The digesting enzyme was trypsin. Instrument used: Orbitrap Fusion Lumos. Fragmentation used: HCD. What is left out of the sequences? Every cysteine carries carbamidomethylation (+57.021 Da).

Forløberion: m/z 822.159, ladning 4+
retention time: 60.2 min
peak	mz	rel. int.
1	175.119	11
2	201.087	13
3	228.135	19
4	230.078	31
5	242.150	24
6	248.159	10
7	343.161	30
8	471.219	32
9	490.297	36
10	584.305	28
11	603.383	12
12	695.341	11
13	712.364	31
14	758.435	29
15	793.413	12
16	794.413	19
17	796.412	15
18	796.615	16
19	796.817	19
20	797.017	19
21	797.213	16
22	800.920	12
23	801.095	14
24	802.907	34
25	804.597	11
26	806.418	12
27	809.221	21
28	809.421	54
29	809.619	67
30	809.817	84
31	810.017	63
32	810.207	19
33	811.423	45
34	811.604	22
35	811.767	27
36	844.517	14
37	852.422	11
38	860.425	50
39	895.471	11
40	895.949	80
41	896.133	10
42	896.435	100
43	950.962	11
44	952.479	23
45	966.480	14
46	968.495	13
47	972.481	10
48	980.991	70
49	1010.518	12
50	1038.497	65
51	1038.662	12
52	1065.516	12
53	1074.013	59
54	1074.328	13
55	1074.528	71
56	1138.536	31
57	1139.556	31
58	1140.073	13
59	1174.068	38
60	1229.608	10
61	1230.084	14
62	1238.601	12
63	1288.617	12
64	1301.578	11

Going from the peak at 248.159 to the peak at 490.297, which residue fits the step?
The peaks are 242.138 apart, matching lysine (K) with a diglycine remnant of ubiquitin with residue mass 242.138.

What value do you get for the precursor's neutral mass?
It is 3284.607 Da, since (m/z − 1.00728) × 4 gives that value.

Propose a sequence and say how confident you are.
NDLQLQVQAEADGLADAEERCDQLIK(+114.04)TK
Confidence: secure

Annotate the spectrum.
201.087: AE internal, 228.135: QV internal, 230.078: b2, 242.150: LQ internal, 248.159: y2, 343.161: b3, 471.219: b4, 490.297: y3, 584.305: b5, 603.383: y4, 695.341: b6-17, 712.364: b6, 793.413: b7-18, 794.413: b7-17, 802.907: y12^2+, 811.423: b7, 844.517: y6, 860.425: y13^2+, 895.949: y14^2+, 952.479: y15^2+, 972.481: y16-17^2+, 980.991: y16^2+, 1010.518: b9, 1038.497: y17^2+, 1065.516: y18-17^2+, 1074.013: y18^2+, 1138.536: y19^2+, 1139.556: b10, 1174.068: y20^2+